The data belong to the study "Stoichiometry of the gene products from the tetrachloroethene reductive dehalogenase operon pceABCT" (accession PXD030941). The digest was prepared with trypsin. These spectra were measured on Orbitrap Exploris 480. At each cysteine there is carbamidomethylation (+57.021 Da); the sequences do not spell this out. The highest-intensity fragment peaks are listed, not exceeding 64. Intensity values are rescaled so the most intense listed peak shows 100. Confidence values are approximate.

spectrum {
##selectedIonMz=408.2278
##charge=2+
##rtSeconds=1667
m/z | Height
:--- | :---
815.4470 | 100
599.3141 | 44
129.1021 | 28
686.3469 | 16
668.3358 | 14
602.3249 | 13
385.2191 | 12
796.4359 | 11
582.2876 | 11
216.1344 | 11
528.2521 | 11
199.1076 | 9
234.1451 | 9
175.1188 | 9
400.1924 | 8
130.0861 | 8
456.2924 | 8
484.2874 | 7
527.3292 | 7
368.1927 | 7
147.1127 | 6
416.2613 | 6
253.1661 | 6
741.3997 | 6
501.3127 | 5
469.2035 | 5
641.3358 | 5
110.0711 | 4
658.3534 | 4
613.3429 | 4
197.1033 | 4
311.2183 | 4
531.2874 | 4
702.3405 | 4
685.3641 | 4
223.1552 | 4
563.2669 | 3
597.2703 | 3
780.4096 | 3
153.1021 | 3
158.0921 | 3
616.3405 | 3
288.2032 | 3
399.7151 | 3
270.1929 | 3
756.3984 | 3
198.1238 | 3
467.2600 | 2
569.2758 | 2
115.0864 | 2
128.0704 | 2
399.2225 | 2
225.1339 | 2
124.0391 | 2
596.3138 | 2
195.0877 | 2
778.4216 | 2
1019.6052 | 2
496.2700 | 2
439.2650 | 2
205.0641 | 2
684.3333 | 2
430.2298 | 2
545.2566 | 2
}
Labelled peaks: 158.0921 y1-NH3, 175.1188 y1, 197.1033 b2-NH3, 270.1929 y2-H2O, 288.2032 y2, 399.2225 p-H2O++, 399.7151 p-NH3++, 400.1924 b4, 416.2613 y3, 528.2521 b5, 531.2874 y4, 602.3249 y5, 613.3429 a6, 641.3358 b6, 741.3997 y6-NH3, 815.4470 p
ID: GRADQIR (99%)
Matched intensity: 38%
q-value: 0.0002
Peptide ends: one end was not made by the enzyme